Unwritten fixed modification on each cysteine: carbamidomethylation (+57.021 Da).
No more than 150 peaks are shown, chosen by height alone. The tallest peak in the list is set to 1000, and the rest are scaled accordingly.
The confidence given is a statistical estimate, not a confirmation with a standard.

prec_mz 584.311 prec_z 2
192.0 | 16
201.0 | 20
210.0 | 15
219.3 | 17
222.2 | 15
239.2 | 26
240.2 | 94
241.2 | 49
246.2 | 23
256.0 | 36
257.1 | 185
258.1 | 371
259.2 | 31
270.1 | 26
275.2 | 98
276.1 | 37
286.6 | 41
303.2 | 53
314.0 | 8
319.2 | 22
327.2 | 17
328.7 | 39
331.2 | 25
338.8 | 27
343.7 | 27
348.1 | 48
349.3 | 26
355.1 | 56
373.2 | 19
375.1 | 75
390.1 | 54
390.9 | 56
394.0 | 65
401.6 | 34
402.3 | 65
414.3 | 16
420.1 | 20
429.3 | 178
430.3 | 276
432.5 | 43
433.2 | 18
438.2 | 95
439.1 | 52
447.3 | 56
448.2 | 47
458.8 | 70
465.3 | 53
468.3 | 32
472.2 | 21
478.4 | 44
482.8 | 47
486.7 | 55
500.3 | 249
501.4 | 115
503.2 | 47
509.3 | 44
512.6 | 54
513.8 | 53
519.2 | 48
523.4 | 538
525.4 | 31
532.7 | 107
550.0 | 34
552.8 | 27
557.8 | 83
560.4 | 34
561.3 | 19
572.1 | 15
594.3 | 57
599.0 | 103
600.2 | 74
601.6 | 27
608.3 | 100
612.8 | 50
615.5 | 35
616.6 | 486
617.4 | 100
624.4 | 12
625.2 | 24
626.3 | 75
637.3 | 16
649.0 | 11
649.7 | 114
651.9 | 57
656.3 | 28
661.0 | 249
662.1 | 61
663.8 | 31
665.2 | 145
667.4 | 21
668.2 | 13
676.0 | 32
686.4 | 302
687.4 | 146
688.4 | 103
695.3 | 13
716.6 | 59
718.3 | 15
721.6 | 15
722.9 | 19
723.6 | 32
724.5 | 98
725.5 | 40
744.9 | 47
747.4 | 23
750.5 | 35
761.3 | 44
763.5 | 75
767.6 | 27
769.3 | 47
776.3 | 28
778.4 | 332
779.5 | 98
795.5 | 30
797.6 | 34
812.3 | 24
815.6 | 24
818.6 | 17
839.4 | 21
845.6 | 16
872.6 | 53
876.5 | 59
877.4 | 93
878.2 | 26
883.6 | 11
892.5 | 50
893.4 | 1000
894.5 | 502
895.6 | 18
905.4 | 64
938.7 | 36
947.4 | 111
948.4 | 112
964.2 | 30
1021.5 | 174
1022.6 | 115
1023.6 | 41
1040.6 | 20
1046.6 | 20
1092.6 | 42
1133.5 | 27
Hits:
#1 [Formyl]-YRVFALDQK (uncertain, 60%)
#2 something unlisted (uncertain, 40%)
Interpreted peaks: 257.1 y(2)-H2O, 258.1 y(2)-NH3, 275.2 y(2), 331.2 b(2)-NH3, 348.1 b(2), 390.1 y(3), 429.3 b(3)-H2O, 430.3 b(3)-NH3, 447.3 b(3), 503.2 y(4), 594.3 b(4), 665.2 b(5), 761.3 b(6)-NH3, 778.4 b(6), 779.5 b(6) isotope, 893.4 b(7), 894.5 b(7) isotope, 1021.5 b(8), 1022.6 b(8) isotope

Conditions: Species sampled: Homo sapiens. The sample: material: blood plasma, immunodepleted of 14 abundant proteins. Digestion was done with trypsin. Fragment spectra were generated by CID and measured on LTQ Orbitrap Elite. Fragment tolerance: 0.5 m/z.